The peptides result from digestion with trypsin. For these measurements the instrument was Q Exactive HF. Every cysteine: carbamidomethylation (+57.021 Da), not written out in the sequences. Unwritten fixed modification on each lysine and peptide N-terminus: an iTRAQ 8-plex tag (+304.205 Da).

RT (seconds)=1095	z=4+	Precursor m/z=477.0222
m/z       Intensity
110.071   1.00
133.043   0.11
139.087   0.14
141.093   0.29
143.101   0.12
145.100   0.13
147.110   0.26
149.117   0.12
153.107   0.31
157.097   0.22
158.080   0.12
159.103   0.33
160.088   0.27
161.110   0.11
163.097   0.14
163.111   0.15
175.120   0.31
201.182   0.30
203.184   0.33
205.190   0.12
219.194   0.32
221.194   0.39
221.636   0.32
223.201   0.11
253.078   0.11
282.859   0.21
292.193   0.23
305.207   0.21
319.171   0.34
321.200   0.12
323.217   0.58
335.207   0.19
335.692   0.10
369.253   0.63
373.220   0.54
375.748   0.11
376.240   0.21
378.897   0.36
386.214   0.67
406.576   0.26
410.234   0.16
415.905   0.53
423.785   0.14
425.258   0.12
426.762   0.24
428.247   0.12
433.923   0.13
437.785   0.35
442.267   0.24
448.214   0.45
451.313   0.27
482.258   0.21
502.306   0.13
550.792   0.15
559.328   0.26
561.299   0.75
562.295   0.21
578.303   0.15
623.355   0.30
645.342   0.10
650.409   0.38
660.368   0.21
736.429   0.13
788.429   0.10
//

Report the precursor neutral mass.
The expression (m/z − 1.00728) × 4 evaluates to 1904.060 Da.

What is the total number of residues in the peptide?
The peptide is 11 residues long.

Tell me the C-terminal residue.
Residue: arginine (R).

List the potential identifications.
KHENQVLEGSR
Estimated confidence: 0.99

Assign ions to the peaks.
110.071 = imm. H; 160.088 = y(3)^2+; 175.120 = y(1); 292.193 = b(2)^3+; 319.171 = y(3); 335.207 = b(3)^3+; 369.253 = b(1)^2+; 373.220 = b(4)^3+; 415.905 = b(5)^3+; 437.785 = b(2)^2+; 448.214 = y(4); 502.306 = b(3)^2+; 559.328 = b(4)^2+; 561.299 = y(5); 623.355 = b(5)^2+; 660.368 = y(6); 788.429 = y(7)

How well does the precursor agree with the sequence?
With a calculated m/z of 477.0245, the error comes to -4.8 ppm.

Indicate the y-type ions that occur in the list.
y1, y3, y4, y5, y6 and y7.

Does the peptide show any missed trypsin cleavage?
1 found, after K1.